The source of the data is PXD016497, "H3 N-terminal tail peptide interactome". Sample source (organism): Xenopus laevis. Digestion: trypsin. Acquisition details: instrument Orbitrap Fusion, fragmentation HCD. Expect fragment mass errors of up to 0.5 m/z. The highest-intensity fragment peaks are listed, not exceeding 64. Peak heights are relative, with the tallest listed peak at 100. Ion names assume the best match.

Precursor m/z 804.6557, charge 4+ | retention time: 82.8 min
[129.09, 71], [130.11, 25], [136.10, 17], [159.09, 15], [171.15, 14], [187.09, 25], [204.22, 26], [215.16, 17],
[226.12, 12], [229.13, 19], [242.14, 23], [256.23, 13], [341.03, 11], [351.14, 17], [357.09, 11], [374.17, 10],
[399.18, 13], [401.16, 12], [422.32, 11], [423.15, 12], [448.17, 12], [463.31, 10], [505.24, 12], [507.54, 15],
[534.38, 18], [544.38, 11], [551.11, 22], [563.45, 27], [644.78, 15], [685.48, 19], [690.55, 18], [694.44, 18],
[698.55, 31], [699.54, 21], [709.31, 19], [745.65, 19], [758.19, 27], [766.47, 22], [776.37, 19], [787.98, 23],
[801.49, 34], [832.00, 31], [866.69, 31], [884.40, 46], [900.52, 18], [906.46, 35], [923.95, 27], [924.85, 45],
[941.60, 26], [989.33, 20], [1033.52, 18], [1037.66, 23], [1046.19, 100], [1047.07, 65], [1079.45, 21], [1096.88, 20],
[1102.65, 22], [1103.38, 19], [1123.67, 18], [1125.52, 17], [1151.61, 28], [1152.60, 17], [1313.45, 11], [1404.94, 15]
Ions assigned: 204.22 [y2+ +GK], 351.14 [y3+ +F], 422.32 [y4+ +A], 551.11 [y5+ +E], 698.55 [y6+ +F], 399.18 [y7++ +V], 884.40 [y8+ +S], 1125.52 [y10+ +IK], 563.45 [y10++], 685.48 [y12++ +ED], 900.52 [y16++], 505.24 [b4+], 1151.61 [b10+], 644.78 [b11++ +H], 766.47 [b13++ +QD], 866.69 [b15++ +LS], 923.95 [b16++ +D], 1046.19 [b18++ +ED], 1102.65 [b19++ +I], 129.09 [y1-H2O+], 187.09 [y2-NH3+], 136.10 [imm(Y)], 1152.60 [b10+ isotope]
Candidate sequences:
#1 SFNRIYIASVHQDLSDEDIKSVFEAFGK (99%)
Formula: C145H219N37O46; Precursor error: +0.1 ppm; Share of listed intensity explained: 44%; Bonds covered: 16 of 27; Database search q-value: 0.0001; Stretches of unproven order: S1-R4, I5-V10, L14-S15, E17-D18, G27-K28